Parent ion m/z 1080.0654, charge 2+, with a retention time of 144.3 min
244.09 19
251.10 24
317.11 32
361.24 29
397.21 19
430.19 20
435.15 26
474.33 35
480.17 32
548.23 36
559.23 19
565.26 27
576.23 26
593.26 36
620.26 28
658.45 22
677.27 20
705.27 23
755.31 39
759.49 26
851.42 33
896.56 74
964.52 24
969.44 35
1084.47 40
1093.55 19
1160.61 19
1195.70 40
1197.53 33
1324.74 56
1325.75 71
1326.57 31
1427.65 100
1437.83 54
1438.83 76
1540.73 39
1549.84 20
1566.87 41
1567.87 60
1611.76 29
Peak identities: [(361.24, "y3 +TLK"), (474.33, "y4 +L"), (658.45, "y6 +AI"), (759.49, "y7 +T"), (896.56, "y8 +H"), (1195.70, "y11 +DAI"), (1324.74, "y12 +E"), (1437.83, "y13 +L"), (1566.87, "y14 +E"), (251.10, "b2 +YS"), (480.17, "b4 +DN"), (593.26, "b5 +L"), (1549.84, "y14-NH3"), (576.23, "b5-NH3"), (705.27, "b6-NH3"), (565.26, "a5"), (317.11, "int SDN"), (430.19, "int SDNL"), (1325.75, "y12 isotope"), (1438.83, "y13 isotope"), (1567.87, "y14 isotope")]
Assignment: YSDNLELEDAIHTAILTLK
Match confidence: 99%
Mods: none; Monoisotopic mass: 2158.1158 Da; Precursor error: +0.2 ppm; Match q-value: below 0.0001; Protein: Proteasome subunit alpha type (MEDL_62465, A0A8S3UYV2); Species: Mytilus edulis; Measured neutral mass: 2158.116 Da

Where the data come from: The sample derives from Mytilus edulis. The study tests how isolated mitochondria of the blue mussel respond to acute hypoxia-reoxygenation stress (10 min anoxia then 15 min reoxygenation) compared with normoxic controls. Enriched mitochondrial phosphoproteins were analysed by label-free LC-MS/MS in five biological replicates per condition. Sample conditions: material: digestive gland mitochondria; extract: phosphoprotein enrichment; treatment: normoxic control. The proteins had been digested by trypsin. The spectra were recorded on Q Exactive.